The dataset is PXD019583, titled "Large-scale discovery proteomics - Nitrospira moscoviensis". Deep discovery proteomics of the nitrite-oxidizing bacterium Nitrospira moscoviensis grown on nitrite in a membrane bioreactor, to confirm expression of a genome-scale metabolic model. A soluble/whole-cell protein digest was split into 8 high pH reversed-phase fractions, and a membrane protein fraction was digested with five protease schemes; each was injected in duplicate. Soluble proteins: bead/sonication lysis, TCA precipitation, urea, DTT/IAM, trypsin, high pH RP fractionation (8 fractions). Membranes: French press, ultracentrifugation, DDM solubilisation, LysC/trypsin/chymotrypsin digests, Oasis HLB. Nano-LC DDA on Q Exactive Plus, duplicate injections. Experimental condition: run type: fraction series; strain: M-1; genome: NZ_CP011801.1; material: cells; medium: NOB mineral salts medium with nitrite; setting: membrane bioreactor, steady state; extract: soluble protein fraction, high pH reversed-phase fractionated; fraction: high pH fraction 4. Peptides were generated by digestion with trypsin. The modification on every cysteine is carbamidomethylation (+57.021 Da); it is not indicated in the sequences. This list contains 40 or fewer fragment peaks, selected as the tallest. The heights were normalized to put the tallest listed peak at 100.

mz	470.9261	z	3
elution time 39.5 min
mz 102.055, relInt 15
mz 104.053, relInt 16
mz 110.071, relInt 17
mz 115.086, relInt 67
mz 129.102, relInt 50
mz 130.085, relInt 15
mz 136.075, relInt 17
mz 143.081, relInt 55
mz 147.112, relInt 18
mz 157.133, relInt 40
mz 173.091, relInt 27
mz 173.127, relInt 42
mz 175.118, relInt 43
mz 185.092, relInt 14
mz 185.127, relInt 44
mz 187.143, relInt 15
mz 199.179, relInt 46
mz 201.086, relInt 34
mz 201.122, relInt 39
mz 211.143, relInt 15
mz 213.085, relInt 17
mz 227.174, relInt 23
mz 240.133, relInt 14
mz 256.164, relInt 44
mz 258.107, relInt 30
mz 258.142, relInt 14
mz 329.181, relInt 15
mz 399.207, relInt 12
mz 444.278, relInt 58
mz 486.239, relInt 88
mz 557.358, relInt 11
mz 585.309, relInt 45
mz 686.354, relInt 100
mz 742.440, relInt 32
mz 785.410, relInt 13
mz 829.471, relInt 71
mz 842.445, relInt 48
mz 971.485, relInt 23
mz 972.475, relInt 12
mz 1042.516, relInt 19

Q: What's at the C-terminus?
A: R (arginine).

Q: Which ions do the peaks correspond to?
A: y1 175.118, y3 399.207, y4 486.239, y5 585.309, y6 686.354, y8 842.445, y9 971.485, y10 1042.516, b2 143.081, b3 256.164, a2 115.086, int(AL-CO) 157.133, int(AE-CO) 173.091, int(AL) 185.127, int(LL-CO) 199.179, int(AE) 201.086, int(LL) 227.174, int(AEG) 258.107, imm(E) 102.055, imm(H) 110.071

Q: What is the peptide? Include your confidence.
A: AALLAEGVTVSSHR, probability 99%
Looks chimeric with: ISGQLPSLK, 2+, precursor 471.78. Ions: y1 147.112, b2 201.122, b3 258.142, y4 444.278, y5 557.358, y7 742.440, y8 829.471